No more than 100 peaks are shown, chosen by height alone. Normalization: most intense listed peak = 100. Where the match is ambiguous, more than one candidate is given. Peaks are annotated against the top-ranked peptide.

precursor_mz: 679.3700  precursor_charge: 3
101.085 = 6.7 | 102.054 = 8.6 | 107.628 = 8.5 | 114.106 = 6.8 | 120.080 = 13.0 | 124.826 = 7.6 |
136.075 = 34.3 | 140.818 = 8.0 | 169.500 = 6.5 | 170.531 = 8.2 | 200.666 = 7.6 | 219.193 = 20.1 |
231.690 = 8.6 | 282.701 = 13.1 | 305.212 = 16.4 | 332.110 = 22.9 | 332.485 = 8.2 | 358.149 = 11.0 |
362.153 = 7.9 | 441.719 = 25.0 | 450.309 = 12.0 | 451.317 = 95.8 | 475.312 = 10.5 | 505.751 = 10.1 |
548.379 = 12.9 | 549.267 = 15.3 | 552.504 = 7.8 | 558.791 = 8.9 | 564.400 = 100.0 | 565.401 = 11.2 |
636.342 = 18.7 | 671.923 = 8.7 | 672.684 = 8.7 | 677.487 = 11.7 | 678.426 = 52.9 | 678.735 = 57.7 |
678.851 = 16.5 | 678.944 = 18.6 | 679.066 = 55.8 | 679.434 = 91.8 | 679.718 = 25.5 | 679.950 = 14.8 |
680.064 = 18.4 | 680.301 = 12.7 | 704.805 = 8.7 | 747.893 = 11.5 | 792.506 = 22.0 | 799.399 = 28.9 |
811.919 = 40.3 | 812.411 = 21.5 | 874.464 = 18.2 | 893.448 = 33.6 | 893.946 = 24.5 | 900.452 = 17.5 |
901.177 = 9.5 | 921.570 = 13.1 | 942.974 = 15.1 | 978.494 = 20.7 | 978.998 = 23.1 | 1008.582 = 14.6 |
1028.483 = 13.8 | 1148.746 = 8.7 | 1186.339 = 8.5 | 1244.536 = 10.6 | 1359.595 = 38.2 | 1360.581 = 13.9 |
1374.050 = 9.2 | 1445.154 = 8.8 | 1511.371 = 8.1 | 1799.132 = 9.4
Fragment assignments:
ion	m/z
y1	451.317
y2	564.400
y2++	282.701
y3	677.487
y4	792.506
y5	921.570
y6	1008.582
b3	636.342
b4	799.399
b5	900.452
b6	1028.483
b9	1359.595
int SED	332.110
immonium E	102.054
immonium Y	136.075
intact tag	305.212
reporter ion	114.106
y2 isotope	565.401
Match: [iTRAQ8plex]-MAEYTQSEDIIK[iTRAQ8plex] (prob. 0.99)
Elemental formula: C75[13C]14H146N20[15N]2O29S
Calculated mass: 2035.0757 Da
Mass error: +6.1 ppm
Cleavages seen: 9 of 11
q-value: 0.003
Protein's organism: Phaeodactylum tricornutum
Precursor neutral mass: 2035.088 Da

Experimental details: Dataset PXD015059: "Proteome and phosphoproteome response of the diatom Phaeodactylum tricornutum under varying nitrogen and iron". The material is from Phaeodactylum tricornutum. Recorded for this sample: material: cells. Protease: trypsin. Run on LTQ Orbitrap Velos.